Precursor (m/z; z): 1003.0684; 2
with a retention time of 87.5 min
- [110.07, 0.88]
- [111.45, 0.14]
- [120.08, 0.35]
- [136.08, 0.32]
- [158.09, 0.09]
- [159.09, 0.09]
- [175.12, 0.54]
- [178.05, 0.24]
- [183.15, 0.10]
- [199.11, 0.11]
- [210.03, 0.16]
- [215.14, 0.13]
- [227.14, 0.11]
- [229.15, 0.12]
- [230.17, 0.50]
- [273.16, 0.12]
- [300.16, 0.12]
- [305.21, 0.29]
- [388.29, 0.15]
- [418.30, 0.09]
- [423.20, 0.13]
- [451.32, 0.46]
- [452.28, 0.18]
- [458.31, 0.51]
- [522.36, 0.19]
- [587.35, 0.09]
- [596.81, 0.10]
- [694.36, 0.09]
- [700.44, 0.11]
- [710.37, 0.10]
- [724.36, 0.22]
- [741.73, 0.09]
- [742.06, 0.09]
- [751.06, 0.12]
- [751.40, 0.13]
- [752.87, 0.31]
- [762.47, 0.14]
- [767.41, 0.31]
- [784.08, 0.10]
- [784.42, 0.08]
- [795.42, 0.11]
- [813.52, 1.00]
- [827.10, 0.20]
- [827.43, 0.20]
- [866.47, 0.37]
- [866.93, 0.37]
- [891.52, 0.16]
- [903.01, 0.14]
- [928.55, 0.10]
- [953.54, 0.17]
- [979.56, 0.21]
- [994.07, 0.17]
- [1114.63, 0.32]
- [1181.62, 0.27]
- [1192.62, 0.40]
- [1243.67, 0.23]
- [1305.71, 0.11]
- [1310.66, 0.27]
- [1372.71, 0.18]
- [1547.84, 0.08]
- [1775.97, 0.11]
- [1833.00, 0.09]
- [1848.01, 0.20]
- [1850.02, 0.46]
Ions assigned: 158.09 -> y1-NH3 | 159.09 -> imm. W | 175.12 -> y1 | 300.16 -> internal IEG | 305.21 -> cleaved tag | 458.31 -> y4 | 587.35 -> y5 | 596.81 -> b7^2 | 700.44 -> y6 | 762.47 -> b4 | 813.52 -> y7 | 891.52 -> b5 | 903.01 -> y12^2 | 928.55 -> y8 | 953.54 -> y13^2 | 994.07 -> precursor-H2O^2 | 1114.63 -> y9 | 1192.62 -> b7 | 1243.67 -> y10 | 1305.71 -> b8 | 1372.71 -> y11 | 1547.84 -> b10
Leading candidate: VTK[+304.2071]EEWDIIEGLIR (prob. 0.99)
Modifications: a TMTpro tag on K3
Formula: C85[13C]7H150N20[15N]2O27
Calculated monoisotopic mass: 2004.1216 Da
Precursor mass error: +0.3 ppm
Explained intensity: 36%
Source protein: 2,4-dienoyl-CoA reductase [(3E)-enoyl-CoA-producing], mitochondrial (Decr1, Q9CQ62)
Taxon: Mus musculus
Stretches of unproven order: G11-I13

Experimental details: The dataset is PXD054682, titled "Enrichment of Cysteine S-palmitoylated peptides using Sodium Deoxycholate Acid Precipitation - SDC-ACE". The study's record names Acyrthosiphon pisum and Mus musculus. Recorded for this sample: material: tissue membrane protein fraction (pooled TMT mix of six tissues); tmt channels: kidney, heart, brain, liver, brown adipose tissue, white adipose tissue (2 replicates each), tissue mixture; extract: SDC-ACE enriched de-palmitoylated peptides; method: TMTpro labelling, high pH RP fractionation, Orbitrap Exploris 480, HCD; fraction: high pH fraction 05. Proteolytic enzyme: trypsin. The data were collected using HCD fragmentation.